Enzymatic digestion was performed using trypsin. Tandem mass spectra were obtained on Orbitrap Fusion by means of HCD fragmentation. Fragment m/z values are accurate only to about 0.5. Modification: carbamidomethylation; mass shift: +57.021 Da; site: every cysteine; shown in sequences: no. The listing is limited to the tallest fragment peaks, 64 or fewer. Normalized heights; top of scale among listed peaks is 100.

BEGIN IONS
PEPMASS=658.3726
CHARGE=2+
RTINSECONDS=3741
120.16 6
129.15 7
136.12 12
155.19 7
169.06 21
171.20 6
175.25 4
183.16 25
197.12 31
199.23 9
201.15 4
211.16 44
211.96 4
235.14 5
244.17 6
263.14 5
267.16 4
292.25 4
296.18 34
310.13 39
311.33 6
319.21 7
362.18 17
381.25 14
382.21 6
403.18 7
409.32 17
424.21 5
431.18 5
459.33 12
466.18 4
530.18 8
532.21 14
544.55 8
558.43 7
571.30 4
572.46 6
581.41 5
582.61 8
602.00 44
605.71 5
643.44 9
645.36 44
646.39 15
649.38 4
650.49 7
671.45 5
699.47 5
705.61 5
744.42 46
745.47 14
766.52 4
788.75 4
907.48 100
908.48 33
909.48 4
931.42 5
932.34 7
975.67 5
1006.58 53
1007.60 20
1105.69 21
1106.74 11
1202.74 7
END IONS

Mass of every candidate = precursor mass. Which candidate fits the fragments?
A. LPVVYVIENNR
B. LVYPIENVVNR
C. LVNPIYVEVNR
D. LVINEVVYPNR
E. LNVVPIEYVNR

Select A (LPVVYVIENNR).

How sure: 99%
Labelled peaks: Imm-Y at 136.12, y1 at 175.25, a2 at 183.16, b2 at 211.16, b3-H2O at 292.25, b3 at 310.13, a4 at 381.25, y3 at 403.18, b4 at 409.32, y4 at 532.21, b5 at 572.46, y10 2+ at 602.00, a6 at 643.44, y5 at 645.36, y5 isotope at 646.39, parent-H2O 2+ at 649.38, b6 at 671.45, y6 at 744.42, y6 isotope at 745.47, b7-H2O at 766.52, y7 at 907.48, y7 isotope at 908.48, y8 at 1006.58, y8 isotope at 1007.60, y9 at 1105.69, y9 isotope at 1106.74, y10 at 1202.74